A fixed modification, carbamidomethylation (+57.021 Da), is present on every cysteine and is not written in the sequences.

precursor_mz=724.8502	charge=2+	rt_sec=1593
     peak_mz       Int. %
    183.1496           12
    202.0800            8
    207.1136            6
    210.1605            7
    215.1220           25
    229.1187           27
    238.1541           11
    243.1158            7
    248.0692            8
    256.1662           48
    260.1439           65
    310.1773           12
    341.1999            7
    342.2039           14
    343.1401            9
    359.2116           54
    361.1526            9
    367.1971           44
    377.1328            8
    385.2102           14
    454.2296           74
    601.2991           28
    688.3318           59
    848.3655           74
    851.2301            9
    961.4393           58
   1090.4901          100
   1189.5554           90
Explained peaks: 310.1773 -> y2+ +YK, 367.1971 -> y3+ +G, 454.2296 -> y4+ +S, 601.2991 -> y5+ +F, 688.3318 -> y6+ +S, 848.3655 -> y7+ +C, 961.4393 -> y8+ +L, 1090.4901 -> y9+ +E, 1189.5554 -> y10+ +V, 260.1439 -> b2+ +MK, 359.2116 -> b3+ +V, 243.1158 -> b2-NH3+, 341.1999 -> b3-H2O+, 229.1187 -> internal-VE, 248.0692 -> internal-CS, 342.2039 -> internal-VEL, 361.1526 -> internal-LCS
Proposed peptide: MKVELCSFSGYK (99%)
Chemical formula: C64H101N15O19S2 | Calculated mass: 1447.6840 Da | Bond coverage: 9 of 11 | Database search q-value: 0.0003 | From protein: Large ribosomal subunit protein eL24 (RPL24, P83731) | Precursor neutral mass: 1447.686 Da

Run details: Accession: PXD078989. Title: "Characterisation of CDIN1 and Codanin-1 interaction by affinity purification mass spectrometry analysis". The sample material stems from Homo sapiens. Sample conditions: strain: HUDEP-2. Protease used: trypsin. Which instrument and fragmentation? Q Exactive and HCD.